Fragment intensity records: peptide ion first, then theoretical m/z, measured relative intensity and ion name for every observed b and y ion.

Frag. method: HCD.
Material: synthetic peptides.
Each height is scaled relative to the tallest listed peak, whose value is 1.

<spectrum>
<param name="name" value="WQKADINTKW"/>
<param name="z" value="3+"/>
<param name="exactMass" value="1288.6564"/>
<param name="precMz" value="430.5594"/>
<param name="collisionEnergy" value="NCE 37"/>
<masses>333.192 205.097 222.124 548.283 434.240 629.304 661.367 847.431 514.277 543.291 776.394 479.243 488.267 742.388 975.526 552.296 274.645</masses>
<heights>1.00 0.75 0.33 0.29 0.29 0.14 0.12 0.11 0.07 0.06 0.05 0.04 0.03 0.01 0.01 0.01 0.01</heights>
<label>"y2" "y1" "b3²⁺" "y4" "y3" "b5" "y5" "y7" "b4" "b9²⁺" "y6" "b8²⁺" "y8²⁺" "b6" "y8" "y9²⁺" "y4²⁺"</label>
</spectrum>

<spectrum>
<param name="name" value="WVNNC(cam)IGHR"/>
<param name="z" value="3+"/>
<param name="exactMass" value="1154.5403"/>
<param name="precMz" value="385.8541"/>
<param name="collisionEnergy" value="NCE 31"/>
<masses>369.199 175.119 482.283 642.314 756.357 435.704 312.178 514.241 485.238 870.400 286.155 378.682 321.661 400.198 156.593</masses>
<heights>1.00 0.39 0.30 0.16 0.14 0.10 0.10 0.10 0.08 0.07 0.07 0.06 0.03 0.02 0.02</heights>
<label>"y3" "y1" "y4" "y5" "y6" "y7²⁺" "y2" "b4" "y8²⁺" "y7" "b2" "y6²⁺" "y5²⁺" "b3" "y2²⁺"</label>
</spectrum>

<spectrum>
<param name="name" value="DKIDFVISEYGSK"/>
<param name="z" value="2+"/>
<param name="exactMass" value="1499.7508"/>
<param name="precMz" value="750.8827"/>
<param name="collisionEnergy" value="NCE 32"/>
<masses>1144.552 244.129 783.388 670.304 1257.636 1029.525 357.213 882.457 454.230 472.240 291.166 718.377 147.113 693.369 583.272 234.145 619.309 831.461 1047.536</masses>
<heights>1.00 0.80 0.73 0.62 0.57 0.50 0.50 0.49 0.49 0.31 0.24 0.20 0.19 0.17 0.15 0.12 0.11 0.09 0.06</heights>
<label>"y10" "b2" "y7" "y6" "y11" "y9" "b3" "y8" "y4" "b4" "y3" "b6" "y1" "y12²⁺" "y5" "y2" "b5" "b7" "b9"</label>
</spectrum>

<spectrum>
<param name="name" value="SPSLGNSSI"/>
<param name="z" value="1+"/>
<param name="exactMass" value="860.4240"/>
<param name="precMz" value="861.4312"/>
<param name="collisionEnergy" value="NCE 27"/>
<masses>643.305 556.273 590.314 442.230 272.124 385.208 774.399 730.337 185.092 477.230 677.346 306.166 420.209 219.134 132.102</masses>
<heights>1.00 0.99 0.60 0.46 0.46 0.45 0.42 0.38 0.38 0.32 0.24 0.14 0.10 0.08 0.01</heights>
<label>"b7" "b6" "y6" "b5" "b3" "b4" "y8" "b8" "b2" "y5" "y7" "y3" "y4" "y2" "y1"</label>
</spectrum>

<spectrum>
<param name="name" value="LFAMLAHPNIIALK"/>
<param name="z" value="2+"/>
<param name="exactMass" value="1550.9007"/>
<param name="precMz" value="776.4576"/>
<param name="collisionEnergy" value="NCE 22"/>
<masses>768.498 905.557 784.417 976.594 647.359 646.381 147.113 1292.718 576.321 332.197 610.863 331.234 1221.681 260.197 463.237 1405.802 1089.678 444.318 719.916 1108.597 261.160 554.802 703.405</masses>
<heights>1.00 0.88 0.64 0.63 0.45 0.41 0.33 0.27 0.26 0.26 0.24 0.23 0.22 0.20 0.11 0.11 0.11 0.09 0.09 0.09 0.08 0.06 0.06</heights>
<label>"y7" "y8" "b7" "y9" "b6" "y12²⁺" "y1" "b12" "b5" "b3" "y11²⁺" "y3" "b11" "y2" "b4" "b13" "y10" "y4" "y13²⁺" "b10" "b2" "b10²⁺" "b13²⁺"</label>
</spectrum>

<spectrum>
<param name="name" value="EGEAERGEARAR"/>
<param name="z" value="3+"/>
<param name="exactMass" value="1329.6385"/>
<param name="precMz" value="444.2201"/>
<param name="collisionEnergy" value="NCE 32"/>
<masses>237.151 601.305 858.359 330.183 508.273 175.119 246.156 578.771 187.071 543.252 572.794 408.233</masses>
<heights>1.00 0.24 0.19 0.11 0.09 0.09 0.07 0.07 0.06 0.04 0.04 0.03</heights>
<label>"y4²⁺" "y11²⁺" "b8" "y6²⁺" "y9²⁺" "y1" "y2" "b11²⁺" "b2" "b10²⁺" "y10²⁺" "y7²⁺"</label>
</spectrum>